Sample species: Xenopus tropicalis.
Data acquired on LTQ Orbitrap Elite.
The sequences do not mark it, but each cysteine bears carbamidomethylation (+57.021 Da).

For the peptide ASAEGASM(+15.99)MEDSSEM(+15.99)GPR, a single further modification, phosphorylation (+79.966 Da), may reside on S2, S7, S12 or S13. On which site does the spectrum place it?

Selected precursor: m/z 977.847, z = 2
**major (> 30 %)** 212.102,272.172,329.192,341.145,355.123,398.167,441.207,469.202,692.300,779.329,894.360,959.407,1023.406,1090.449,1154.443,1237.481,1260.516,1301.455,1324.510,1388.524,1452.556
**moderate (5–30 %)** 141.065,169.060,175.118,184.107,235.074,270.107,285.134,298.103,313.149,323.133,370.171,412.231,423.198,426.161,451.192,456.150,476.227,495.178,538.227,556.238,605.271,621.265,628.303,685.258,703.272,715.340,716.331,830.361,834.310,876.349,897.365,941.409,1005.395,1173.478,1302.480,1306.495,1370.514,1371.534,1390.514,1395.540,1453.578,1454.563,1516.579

The location is S2: AS(+79.97)AEGASM(+15.99)MEDSSEM(+15.99)GPR. Compatible with y(12)+ at 1388.524 and y(14)+ at 1516.579: S2. Not compatible: S7. On the basis of y(9)+ at 1023.406, y(10)+ at 1154.443 and y(12)+ at 1388.524, the site that fits is S2, not S12. It is S2, and not S13, that fits y(9)+ at 1023.406, y(10)+ at 1154.443 and y(12)+ at 1388.524.

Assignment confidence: 0.98
Assignments:
m/z 141.065: b(2)-H3PO4+
m/z 175.118: y(1)+
m/z 212.102: b(3)-H3PO4+
m/z 235.074: int(SM(+15.99))
m/z 272.172: y(2)+
m/z 329.192: y(3)+
m/z 341.145: b(4)-H3PO4+
m/z 398.167: b(5)-H3PO4+
m/z 412.231: y(4)-CH4SO+
m/z 469.202: b(6)-H3PO4+
m/z 476.227: y(4)+
m/z 556.238: b(7)-H3PO4+
m/z 605.271: y(5)+
m/z 628.303: y(6)-CH4SO+
m/z 692.300: y(6)+
m/z 703.272: b(8)-H3PO4+
m/z 715.340: y(7)-CH4SO+
m/z 716.331: y(7)-CH4SO+ isotope
m/z 779.329: y(7)+
m/z 830.361: y(8)-CH4SO+
m/z 834.310: b(9)-H3PO4+
m/z 876.349: y(8)-H2O+
m/z 894.360: y(8)+
m/z 959.407: y(9)-CH4SO+
m/z 1005.395: y(9)-H2O+
m/z 1023.406: y(9)+
m/z 1090.449: y(10)-CH4SO+
m/z 1154.443: y(10)+
m/z 1237.481: y(11)-CH4SO+
m/z 1301.455: y(11)+
m/z 1302.480: y(11)+ isotope
m/z 1324.510: y(12)-CH4SO+
m/z 1370.514: y(12)-H2O+
m/z 1371.534: y(12)-H2O+ isotope
m/z 1388.524: y(12)+
m/z 1395.540: y(13)-CH4SO+
m/z 1452.556: y(14)-CH4SO+
m/z 1453.578: y(14)-CH4SO+ isotope
m/z 1454.563: y(14)-CH4SO+ 2nd isotope
m/z 1516.579: y(14)+